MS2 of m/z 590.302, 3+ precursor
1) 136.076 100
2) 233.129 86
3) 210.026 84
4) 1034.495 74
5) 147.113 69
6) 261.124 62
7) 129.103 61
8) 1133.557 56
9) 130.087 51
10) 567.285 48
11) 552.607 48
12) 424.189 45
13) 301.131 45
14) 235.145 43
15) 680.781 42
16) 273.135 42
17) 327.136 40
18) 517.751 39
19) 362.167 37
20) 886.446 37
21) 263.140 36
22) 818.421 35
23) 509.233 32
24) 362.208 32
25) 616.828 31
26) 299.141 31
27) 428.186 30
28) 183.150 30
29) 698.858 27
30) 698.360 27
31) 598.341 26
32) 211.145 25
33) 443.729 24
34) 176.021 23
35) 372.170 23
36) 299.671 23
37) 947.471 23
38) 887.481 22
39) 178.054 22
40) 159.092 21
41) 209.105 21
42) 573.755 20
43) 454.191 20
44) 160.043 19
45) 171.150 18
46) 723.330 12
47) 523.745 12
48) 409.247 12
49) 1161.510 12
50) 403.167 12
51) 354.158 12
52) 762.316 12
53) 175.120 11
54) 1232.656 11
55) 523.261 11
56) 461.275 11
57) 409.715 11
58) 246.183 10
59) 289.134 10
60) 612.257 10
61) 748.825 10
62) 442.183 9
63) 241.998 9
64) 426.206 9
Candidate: IPYYVVSEGYHVASGK
Chance of being right: 99%
Elemental formula: C83H121N19O24 | Calculated mass: 1767.8832 Da | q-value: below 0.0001 | Measured neutral mass: 1767.884 Da | Order not shown by the fragments: G9-Y10, A13-G15
Fragment assignments: [(147.11, "y1"), (362.21, "y4"), (461.28, "y5"), (598.34, "y6"), (299.67, "y6²⁺"), (818.42, "y8"), (409.72, "y8²⁺"), (947.47, "y9"), (1034.50, "y10"), (517.75, "y10²⁺"), (1133.56, "y11"), (567.29, "y11²⁺"), (616.83, "y12²⁺"), (698.36, "y13²⁺"), (552.61, "y15³⁺"), (211.15, "b2"), (129.10, "y1-H2O"), (130.09, "y1-NH3"), (509.23, "y10-NH3²⁺"), (183.15, "a2"), (424.19, "int PYY"), (426.21, "int YYV"), (523.26, "int PYYV"), (136.08, "immonium Y"), (698.86, "y13²⁺ 13C")]

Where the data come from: Peptides were generated by digestion with trypsin. The experiment used Q Exactive as its mass spectrometer.